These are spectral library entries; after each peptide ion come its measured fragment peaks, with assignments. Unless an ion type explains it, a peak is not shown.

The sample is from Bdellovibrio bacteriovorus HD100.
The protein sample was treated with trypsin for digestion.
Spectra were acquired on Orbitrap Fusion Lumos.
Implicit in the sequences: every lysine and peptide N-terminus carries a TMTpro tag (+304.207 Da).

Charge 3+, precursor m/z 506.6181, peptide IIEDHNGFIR
110.071 714 imm. H
175.118 229 y1+
225.098 51 internal-DH-CO
252.108 42 internal-HN
253.092 83 internal-DH
271.175 80 y2-NH3+
288.203 49 y2+
305.214 106 tag ion
319.139 118 internal-NGF
363.687 59 y6-NH3++
367.137 27 internal-DHN
372.200 275 y6++
390.303 195 a1+
418.298 755 b1+
429.715 68 y7++
456.758 161 b5++
492.291 624 y4+
494.235 52 y8++
500.615 72 p-H2O+++
500.942 85 p-NH3+++
513.778 103 b6++
531.382 380 b2+
542.292 140 b7++
589.307 187 y5-NH3+
606.334 999 y5+
615.824 28 b8++
632.431 40 a3+
660.425 245 b3+
726.368 62 y6-NH3+
743.393 462 y6+
757.441 42 b4-H2O+
775.450 740 b4+
841.391 37 y7-NH3+
858.419 208 y7+
969.451 83 y8-H2O+
970.442 75 y8-NH3+
987.462 234 y8+
1082.531 65 y9-H2O+
1100.545 282 y9+
1213.620 23 b8-NH3+
Confidence in the match: secure, 99%

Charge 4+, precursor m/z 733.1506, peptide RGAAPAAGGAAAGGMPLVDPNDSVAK
183.149 93 internal-PL-CO
211.144 107 internal-PL
212.103 45 internal-PN
230.077 14 internal-ND
257.124 12 internal-AAGG
310.213 33 internal-PLV
327.130 125 internal-DPN
414.161 59 internal-PNDS
425.239 208 internal-PLVD
442.156 33 internal-DPND
451.320 219 y1+
507.293 53 b9++
517.795 78 y7++
522.357 632 y2+
542.812 196 b10++
578.331 294 b11++
613.849 197 b12++
621.426 125 y3+
642.361 208 b13++
670.871 999 b14++
708.457 116 y4+
736.391 552 b15++
784.919 35 b16++
823.485 72 y5+
841.459 121 b17++
890.992 43 b18++
937.528 37 y6+
948.506 136 b19++
1034.581 110 y7+
1084.623 22 b10+
1149.602 45 y8+
1155.654 19 b11+
1226.696 24 b12+
1340.733 50 b14+
1443.778 64 a15+
1471.775 86 b15+
Confidence in the match: secure, 99%